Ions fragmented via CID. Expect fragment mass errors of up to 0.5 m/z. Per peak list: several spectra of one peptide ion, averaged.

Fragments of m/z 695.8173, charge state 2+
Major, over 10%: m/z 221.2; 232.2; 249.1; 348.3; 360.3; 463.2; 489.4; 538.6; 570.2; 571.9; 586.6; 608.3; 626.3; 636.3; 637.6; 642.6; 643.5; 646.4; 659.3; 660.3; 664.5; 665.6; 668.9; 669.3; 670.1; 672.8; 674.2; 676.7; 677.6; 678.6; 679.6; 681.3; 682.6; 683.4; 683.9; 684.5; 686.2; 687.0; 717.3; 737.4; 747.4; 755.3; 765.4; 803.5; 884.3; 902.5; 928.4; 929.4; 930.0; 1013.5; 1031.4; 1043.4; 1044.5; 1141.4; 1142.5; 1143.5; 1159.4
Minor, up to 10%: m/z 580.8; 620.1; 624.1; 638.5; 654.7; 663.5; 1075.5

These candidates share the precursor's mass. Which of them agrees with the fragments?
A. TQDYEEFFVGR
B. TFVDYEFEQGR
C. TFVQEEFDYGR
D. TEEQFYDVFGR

Selected: B, TFVDYEFEQGR. Matching the b and y ions to the spectrum gives 4 for A, 17 for B, 7 for C and 5 for D.

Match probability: 0.99
Identified fragments: 221.2 a2, 232.2 y2, 249.1 b2, 348.3 b3, 360.3 y3, 463.2 b4, 489.4 y4, 571.9 y9²⁺, 608.3 b5-H2O, 626.3 b5, 636.3 y5, 737.4 b6-H2O, 755.3 b6, 765.4 y6, 884.3 b7-H2O, 902.5 b7, 928.4 y7, 929.4 y7 iso1, 1013.5 b8-H2O, 1031.4 b8, 1043.4 y8, 1044.5 y8 iso1, 1141.4 b9-H2O, 1142.5 y9, 1143.5 y9 iso1, 1159.4 b9